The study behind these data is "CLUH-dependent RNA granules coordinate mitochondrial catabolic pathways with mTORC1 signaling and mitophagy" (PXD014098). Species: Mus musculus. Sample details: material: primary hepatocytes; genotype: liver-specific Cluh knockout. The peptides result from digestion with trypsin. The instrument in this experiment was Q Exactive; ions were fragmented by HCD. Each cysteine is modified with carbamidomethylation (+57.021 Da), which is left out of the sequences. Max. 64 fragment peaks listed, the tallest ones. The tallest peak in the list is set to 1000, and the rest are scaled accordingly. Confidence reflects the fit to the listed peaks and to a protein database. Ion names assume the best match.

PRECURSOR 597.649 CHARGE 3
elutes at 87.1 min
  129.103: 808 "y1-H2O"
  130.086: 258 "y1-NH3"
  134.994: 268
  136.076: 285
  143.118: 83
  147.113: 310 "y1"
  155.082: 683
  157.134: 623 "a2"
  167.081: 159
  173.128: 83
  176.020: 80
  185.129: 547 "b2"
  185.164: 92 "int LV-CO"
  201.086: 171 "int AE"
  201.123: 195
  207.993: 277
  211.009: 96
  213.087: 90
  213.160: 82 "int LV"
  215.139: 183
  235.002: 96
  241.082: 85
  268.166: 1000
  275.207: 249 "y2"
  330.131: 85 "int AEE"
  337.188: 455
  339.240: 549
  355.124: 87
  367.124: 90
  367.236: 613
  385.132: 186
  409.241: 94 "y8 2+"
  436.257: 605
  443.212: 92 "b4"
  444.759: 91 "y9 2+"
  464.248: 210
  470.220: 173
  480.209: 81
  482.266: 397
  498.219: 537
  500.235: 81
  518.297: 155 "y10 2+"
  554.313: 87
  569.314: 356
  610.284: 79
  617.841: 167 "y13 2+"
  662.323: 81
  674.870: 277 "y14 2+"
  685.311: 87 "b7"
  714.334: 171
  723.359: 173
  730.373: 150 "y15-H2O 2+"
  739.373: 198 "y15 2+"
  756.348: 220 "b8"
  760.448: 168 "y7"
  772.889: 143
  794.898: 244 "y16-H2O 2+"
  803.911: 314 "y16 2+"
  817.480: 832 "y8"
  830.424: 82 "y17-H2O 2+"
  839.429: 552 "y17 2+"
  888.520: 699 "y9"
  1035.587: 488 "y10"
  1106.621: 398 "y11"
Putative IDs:
1. IAEENGAAFAGGTDLVKK (confidence 0.99)
PTMs: none
Molecular formula: C78H127N21O27
Calculated mass: 1789.9210 Da
Explained intensity: 49%
Backbone bonds with an ion: 12 of 17
Protein match: Large ribosomal subunit protein uL1m (Mrpl1, Q99N96)
Residues: 174-191
Taxon: Mus musculus